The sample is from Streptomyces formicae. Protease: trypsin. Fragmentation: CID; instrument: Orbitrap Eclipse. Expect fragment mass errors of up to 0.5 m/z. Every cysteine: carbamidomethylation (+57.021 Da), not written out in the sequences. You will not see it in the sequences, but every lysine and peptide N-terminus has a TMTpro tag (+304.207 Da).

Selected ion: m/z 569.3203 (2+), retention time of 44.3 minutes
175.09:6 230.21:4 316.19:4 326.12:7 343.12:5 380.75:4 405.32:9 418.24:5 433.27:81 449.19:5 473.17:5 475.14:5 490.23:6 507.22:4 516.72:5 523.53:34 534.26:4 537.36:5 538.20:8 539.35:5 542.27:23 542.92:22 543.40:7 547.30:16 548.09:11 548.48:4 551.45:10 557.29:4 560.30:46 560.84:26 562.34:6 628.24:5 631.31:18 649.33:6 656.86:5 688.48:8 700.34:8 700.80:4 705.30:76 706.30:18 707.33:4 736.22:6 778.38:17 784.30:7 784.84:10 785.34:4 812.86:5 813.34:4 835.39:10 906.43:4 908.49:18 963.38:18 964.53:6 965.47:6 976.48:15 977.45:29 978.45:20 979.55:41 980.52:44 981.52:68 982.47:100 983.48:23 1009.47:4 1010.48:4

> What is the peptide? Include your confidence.
QPTFGQR
Posterior probability: 0.95
Alternatives: none found

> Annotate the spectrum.
y1 = 175.09; y4 = 507.22; y6 = 705.30; b1 = 433.27; b3 = 631.31; b4 = 778.38; b5 = 835.39; b6 = 963.38; y3-17 = 343.12; y4-17 = 490.23; a1 = 405.32; precursor-18^2 = 560.30; y6 13C = 706.30; b6 13C = 964.53

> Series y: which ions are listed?
y1, y4 and y6.

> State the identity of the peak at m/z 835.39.
The peak at m/z 835.39 is b5: the first 5 residues (QPTFG), charge 1+.